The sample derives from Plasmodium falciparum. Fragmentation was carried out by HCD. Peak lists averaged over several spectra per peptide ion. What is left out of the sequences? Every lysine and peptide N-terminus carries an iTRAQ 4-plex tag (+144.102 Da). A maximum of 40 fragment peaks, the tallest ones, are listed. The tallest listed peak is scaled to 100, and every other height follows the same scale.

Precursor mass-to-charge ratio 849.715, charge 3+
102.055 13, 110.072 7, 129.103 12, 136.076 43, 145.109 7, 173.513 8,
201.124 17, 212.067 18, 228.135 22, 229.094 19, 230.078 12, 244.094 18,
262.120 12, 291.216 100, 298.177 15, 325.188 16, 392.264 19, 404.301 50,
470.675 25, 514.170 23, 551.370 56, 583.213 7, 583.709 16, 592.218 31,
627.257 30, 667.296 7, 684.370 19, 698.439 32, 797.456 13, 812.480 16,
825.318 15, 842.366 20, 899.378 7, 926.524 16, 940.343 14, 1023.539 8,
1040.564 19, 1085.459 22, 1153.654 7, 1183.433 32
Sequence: SS[+79.9663]DIS[+79.9663]EDQDLLNNNFFLK - tentative; alternatively S[+79.9663]SDIS[+79.9663]EDQDLLNNNFFLK - tentative
The site of the modification is ambiguous.
Peaks accounted for, assuming the first: 291.216 -> y1; 551.370 -> y3; 404.301 -> y2; 698.439 -> y4; 1183.433 -> b9-H3PO4; 627.257 -> b4; 514.170 -> b3; 228.135 -> int LN; 1040.564 -> y7; 229.094 -> int NN; 244.094 -> int DQ; 926.524 -> y6; 812.480 -> y5; 825.318 -> b6-H3PO4; 940.343 -> b7-H3PO4; 102.055 -> immonium E; 262.120 -> int NF; 1023.539 -> y7-NH3; 1153.654 -> y8; 145.109 -> intact tag